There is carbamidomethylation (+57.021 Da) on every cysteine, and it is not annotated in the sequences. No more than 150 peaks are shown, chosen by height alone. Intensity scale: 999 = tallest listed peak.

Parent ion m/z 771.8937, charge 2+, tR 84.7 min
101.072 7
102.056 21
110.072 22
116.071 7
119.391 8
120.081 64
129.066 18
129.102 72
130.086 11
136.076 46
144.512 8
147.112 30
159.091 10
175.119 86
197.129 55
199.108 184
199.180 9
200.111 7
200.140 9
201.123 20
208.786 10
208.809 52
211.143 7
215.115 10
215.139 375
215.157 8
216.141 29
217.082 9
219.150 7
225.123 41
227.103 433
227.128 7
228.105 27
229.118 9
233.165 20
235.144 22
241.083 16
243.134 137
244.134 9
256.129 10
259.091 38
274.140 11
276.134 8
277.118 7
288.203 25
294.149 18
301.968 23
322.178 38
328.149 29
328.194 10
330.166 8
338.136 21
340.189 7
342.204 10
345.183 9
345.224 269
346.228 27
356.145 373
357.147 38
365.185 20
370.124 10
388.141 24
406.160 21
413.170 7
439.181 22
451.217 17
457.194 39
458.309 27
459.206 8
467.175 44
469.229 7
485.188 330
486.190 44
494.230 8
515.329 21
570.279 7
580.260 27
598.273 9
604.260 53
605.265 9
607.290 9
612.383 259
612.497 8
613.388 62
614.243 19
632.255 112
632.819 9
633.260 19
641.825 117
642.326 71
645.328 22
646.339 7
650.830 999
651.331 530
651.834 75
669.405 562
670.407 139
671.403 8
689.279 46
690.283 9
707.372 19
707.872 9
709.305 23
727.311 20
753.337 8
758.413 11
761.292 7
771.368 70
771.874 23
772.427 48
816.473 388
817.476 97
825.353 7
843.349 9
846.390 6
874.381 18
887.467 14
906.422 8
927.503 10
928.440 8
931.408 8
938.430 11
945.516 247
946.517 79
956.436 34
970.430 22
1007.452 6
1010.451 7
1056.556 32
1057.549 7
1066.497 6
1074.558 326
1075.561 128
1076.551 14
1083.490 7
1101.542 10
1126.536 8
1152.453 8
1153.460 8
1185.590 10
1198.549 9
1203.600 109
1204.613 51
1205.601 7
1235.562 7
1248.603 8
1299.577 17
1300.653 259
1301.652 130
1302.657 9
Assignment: ELPEEEFGPGIGIR
Assignment confidence: 0.99
Modified residues: none | Formula: C69H107N17O23 | Error: +0.2 ppm | Share of listed intensity explained: 85% | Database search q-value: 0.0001 | Neutral mass: 1541.773 Da | Order taken from the database: none
Annotation: a1 at 102.056 | immonium F at 120.081 | y1 at 175.119 | internal-PE-28 at 199.108 | internal-PE-28 isotope at 200.111 | internal-LP at 211.143 | a2 at 215.139 | a2 isotope at 216.141 | b2-18 at 225.123 | internal-PE at 227.103 | internal-PE isotope at 228.105 | internal-EE-18 at 241.083 | b2 at 243.134 | b2 isotope at 244.134 | internal-EE at 259.091 | internal-EF at 277.118 | y2 at 288.203 | b3-18 at 322.178 | internal-PEE-18 at 338.136 | b3 at 340.189 | y3 at 345.224 | y3 isotope at 346.228 | internal-PEE at 356.145 | internal-PEE isotope at 357.147 | internal-EEF at 406.160 | b4-18 at 451.217 | y4 at 458.309 | b4 at 469.229 | internal-PEEE at 485.188 | internal-PEEE isotope at 486.190 | y5 at 515.329 | a5 at 570.279 | b5-18 at 580.260 | b5 at 598.273 | y6 at 612.383 | y6 isotope at 613.388 | internal-PEEEF at 632.255 | internal-PEEEF isotope at 633.260 | y12-18^2 at 641.825 | y12-18^2 isotope at 642.326 | y12^2 at 650.830 | y12^2 isotope at 651.331 | y12^2 2nd isotope at 651.834 | y7 at 669.405 | y7 isotope at 670.407 | internal-PEEEFG at 689.279 | internal-PEEEFG isotope at 690.283 | y13^2 at 707.372 | y13^2 isotope at 707.872 | b6-18 at 709.305 | b6 at 727.311 | y8 at 816.473 | y8 isotope at 817.476 | a7 at 846.390 | b7 at 874.381 | y9-18 at 927.503 | b8 at 931.408 | y9 at 945.516 | y9 isotope at 946.517 | b9-18 at 1010.451 | y10-18 at 1056.556 | y10 at 1074.558 | y10 isotope at 1075.561 | y11-18 at 1185.590 | y11 at 1203.600 | y11 isotope at 1204.613 | y12 at 1300.653 | y12 isotope at 1301.652 | y12 2nd isotope at 1302.657

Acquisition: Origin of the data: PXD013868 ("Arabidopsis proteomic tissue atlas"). Taxonomy: Arabidopsis thaliana. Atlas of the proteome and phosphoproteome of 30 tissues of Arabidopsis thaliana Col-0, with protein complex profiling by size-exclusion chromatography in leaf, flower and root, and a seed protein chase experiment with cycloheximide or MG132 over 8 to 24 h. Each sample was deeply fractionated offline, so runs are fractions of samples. Recorded for this sample: strain: Columbia-0; genotype: wild type. The peptides result from digestion with trypsin. Peptides were fragmented with HCD and the spectra were recorded on Q Exactive HF.